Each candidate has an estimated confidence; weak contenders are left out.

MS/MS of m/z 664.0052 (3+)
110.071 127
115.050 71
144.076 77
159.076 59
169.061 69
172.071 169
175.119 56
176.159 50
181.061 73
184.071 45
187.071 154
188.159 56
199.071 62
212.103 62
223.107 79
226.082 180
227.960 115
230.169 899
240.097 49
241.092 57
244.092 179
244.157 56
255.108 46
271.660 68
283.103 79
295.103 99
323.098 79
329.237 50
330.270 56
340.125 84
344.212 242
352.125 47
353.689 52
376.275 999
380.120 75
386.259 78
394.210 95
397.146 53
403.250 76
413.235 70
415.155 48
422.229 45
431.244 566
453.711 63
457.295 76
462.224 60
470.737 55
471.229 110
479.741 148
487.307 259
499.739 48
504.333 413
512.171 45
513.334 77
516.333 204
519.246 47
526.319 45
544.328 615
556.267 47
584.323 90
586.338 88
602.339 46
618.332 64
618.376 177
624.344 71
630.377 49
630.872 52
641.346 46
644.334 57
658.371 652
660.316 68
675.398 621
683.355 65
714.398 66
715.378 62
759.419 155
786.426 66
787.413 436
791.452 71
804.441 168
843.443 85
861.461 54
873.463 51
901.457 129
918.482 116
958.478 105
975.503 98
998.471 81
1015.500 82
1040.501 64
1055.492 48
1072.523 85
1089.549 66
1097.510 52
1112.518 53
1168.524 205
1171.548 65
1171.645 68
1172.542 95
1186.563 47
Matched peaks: y1+ 376.275, y2+ 504.333, y3+ 618.376, y4+ 675.398, y5+ 804.441, y6+ 861.461, y7+ 918.482, y8+ 975.503, y10+ 1089.549, b1+ 344.212, b2+ 431.244, b3+ 544.328, b4+ 658.371, b5+ 787.413, b6+ 901.457, b7+ 958.478, b8+ 1015.500, b9+ 1072.523, b11+ 1186.563, y2-NH3+ 487.307, y2-NH3++ 244.157, y5-H2O+ 786.426, y5-NH3++ 394.210, y6-H2O+ 843.443, y6-H2O++ 422.229, y8-NH3++ 479.741, b2-H2O+ 413.235, b3-H2O+ 526.319, b4-NH3+ 641.346, b8-NH3+ 998.471, b9-NH3+ 1055.492, b10-NH3+ 1112.518, a2+ 403.250, a3+ 516.333, a4+ 630.377, a5+ 759.419, a6+ 873.463, GG internal 115.050, NG-CO internal 144.076, GE-CO internal 159.076, GE-H2O internal 169.061, NG internal 172.071, GE internal 187.071, NE-H2O internal 226.082, NE internal 244.092, NENG internal 415.155, cleaved tag 230.169
Possible sequences:
#1 [+229.1629]-NSINENGGGGGEGNQK[+229.1629] | 0.99
Precursor error: +1.0 ppm
Share of listed intensity explained: 71%
Bonds covered: 15 of 15
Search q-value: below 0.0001
Residues whose order the peaks leave open: none

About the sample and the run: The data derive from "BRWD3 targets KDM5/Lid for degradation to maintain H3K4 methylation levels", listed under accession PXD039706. Source species: Drosophila melanogaster. Sample details: material: embryos; time: 18-24 h after egg laying; extract: anti-HA immunoprecipitation; mixed conditions: BRWD3-HA IP and Oregon-R control IP, 3 replicates each. Protein cleavage by trypsin. The spectra come from Orbitrap Fusion, and fragmentation was by HCD.